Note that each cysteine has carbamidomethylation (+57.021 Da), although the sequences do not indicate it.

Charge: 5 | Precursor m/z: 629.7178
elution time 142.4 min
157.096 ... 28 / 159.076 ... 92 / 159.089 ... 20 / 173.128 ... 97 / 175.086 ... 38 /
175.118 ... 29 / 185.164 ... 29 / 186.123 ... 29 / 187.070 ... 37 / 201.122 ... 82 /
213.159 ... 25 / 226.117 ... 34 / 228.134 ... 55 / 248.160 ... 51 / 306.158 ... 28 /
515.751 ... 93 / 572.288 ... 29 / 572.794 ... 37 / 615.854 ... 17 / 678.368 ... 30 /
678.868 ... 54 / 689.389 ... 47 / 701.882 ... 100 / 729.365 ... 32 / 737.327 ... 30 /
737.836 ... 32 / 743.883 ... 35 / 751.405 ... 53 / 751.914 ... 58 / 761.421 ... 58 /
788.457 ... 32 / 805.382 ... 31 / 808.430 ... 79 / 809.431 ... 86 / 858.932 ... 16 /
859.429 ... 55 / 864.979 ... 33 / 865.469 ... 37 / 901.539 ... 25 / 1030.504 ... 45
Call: DAPQALRDYADLVTEMTVEKHPFEAGIK (tentative)
Observed mass: 3143.553 Da
Annotated peaks:
159.076: a2
187.070: b2
515.751: b9 2+
678.368: y12 2+
743.883: y13 2+
761.421: y7
858.932: y15 2+
1030.504: b9

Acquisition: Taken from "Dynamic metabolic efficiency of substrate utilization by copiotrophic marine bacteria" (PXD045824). Species listed for the study: Alteromonas macleodii and Ruegeria pomeroyi DSS-3. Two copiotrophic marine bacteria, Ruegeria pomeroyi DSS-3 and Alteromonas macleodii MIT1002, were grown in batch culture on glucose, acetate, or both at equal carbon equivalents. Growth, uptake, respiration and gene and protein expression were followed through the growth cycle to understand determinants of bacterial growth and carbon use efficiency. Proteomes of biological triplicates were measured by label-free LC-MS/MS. Digestion was done with trypsin. The mass spectrometer was Orbitrap Fusion.